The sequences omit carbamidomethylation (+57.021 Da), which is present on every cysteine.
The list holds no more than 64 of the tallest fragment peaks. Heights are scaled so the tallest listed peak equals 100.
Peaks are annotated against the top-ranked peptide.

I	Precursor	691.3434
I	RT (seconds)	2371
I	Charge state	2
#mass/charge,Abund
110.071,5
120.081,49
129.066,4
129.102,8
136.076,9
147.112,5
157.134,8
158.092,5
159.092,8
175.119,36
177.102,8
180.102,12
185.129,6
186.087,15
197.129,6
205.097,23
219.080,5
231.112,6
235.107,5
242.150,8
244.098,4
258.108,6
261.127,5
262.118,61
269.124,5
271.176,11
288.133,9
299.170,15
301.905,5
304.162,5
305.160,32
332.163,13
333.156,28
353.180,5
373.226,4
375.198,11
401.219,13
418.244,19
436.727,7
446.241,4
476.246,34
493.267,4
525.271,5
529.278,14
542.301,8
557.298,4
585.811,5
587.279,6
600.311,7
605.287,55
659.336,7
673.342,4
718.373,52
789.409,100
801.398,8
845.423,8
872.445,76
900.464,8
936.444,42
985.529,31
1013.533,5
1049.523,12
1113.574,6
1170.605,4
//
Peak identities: 789.409 [y7] | 872.445 [y8-CH4SO] | 262.118 [b3] | 605.287 [y5] | 718.373 [y6] | 120.081 [imm F] | 936.444 [y8] | 175.119 [y1] | 476.246 [y4] | 305.160 [a4] | 985.529 [y9-CH4SO] | 333.156 [b4] | 205.097 [b2] | 418.244 [a5] | 299.170 [internal GGAL] | 186.087 [internal GGA] | 529.278 [b6-CH4SO] | 332.163 [internal ALM(+15.99)] | 1049.523 [y9] | 375.198 [y3] | 157.134 [internal AL-CO] | 177.102 [a2] | 242.150 [internal GAL] | 600.311 [b7-CH4SO] | 587.279 [y5-H2O] | 185.129 [internal AL] | 219.080 [internal M(+15.99)A] | 158.092 [y1-NH3] | 261.127 [internal LM(+15.99)] | 525.271 [y9²⁺] | 304.162 [y2] | 446.241 [b5] | 1170.605 [y12-CH4SO] | 493.267 [y9-CH4SO²⁺] | 129.066 [internal GA]
Rank 1: FGGALM(+15.99)AIETAER (firm)
PTMs: oxidation on M6; Monoisotopic mass: 1380.6708 Da; Explained intensity: 80%; Backbone bonds with an ion: 11 of 12; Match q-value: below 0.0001; Neutral mass: 1380.672 Da

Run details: The proteins had been digested by trypsin. MS instrument: Q Exactive | fragmentation: HCD.